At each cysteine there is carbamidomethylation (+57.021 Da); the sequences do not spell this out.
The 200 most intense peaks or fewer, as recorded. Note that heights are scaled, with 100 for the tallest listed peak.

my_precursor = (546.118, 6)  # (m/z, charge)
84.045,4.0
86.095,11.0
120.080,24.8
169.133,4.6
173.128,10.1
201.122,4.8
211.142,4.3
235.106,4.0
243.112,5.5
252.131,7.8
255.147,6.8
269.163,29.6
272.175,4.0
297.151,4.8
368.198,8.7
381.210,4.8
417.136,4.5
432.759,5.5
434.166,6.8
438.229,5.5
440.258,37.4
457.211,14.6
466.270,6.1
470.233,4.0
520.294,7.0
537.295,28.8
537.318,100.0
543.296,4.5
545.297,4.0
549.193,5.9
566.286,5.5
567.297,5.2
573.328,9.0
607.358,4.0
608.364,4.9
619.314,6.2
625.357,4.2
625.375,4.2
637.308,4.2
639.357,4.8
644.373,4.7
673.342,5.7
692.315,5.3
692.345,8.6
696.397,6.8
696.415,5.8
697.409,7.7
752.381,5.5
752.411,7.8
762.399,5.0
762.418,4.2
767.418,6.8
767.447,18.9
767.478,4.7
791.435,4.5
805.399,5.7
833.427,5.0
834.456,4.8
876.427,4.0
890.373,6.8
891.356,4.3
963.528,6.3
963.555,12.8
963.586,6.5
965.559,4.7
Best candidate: KPAAGLSAAPVPTAPAAGAPLMDFGNDFVPPAPR [about even, 60%]
Measured neutral mass: 3270.664 Da
Ion assignments: 86.095 = L/I immonium; 120.080 = F immonium; 255.147 = y2-NH3+; 269.163 = y5++; 272.175 = y2+; 368.198 = internal-PAAGA; 432.759 = b10++; 440.258 = y4+; 457.211 = internal-PLMD; 466.270 = internal-PVPTA; 520.294 = y5-NH3+; 537.318 = y5+; 543.296 = parent-NH3^6; 607.358 = b7-H2O+; 625.375 = b7+; 696.397 = b8+; 767.447 = b9+; 791.435 = b19-H2O++; 963.555 = b11+

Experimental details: Species: Homo sapiens. Digestion: trypsin. For these measurements the instrument was TripleTOF 5600.